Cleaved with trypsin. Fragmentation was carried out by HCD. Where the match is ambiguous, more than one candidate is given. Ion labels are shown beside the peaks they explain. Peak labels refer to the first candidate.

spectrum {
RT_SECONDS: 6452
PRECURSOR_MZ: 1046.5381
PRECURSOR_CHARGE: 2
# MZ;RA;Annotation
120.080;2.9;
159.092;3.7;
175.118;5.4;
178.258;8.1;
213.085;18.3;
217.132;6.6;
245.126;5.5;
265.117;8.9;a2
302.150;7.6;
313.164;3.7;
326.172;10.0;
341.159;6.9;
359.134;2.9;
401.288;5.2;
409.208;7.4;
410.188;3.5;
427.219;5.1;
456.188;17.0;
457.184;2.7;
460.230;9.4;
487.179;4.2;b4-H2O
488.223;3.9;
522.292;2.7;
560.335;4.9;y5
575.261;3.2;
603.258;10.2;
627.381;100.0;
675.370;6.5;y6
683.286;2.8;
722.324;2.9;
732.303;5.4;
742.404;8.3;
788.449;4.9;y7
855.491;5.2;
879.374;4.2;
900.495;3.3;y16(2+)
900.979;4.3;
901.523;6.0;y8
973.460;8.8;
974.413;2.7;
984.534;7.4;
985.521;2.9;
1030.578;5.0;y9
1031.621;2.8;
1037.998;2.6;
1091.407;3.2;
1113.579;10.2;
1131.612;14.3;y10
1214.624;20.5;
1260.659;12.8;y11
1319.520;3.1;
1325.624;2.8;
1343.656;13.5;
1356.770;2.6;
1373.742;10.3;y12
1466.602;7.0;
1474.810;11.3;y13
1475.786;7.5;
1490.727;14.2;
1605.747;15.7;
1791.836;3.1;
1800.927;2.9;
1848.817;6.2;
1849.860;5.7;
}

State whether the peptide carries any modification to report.
None to report.

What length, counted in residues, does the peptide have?
18 residues long.

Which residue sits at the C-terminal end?
K = lysine.

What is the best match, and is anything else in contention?
EYPDLTLETELIDNSVLK (confident, 99%)

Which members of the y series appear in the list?
y5, y6, y7, y8, y9, y10, y11, y12, y13 and y16.

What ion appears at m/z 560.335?
The ion y5 gives the peak at m/z 560.335; it corresponds to the last 5 residues (NSVLK), charge 1+.

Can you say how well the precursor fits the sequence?
Expected m/z 1046.5384; deviation -0.3 ppm.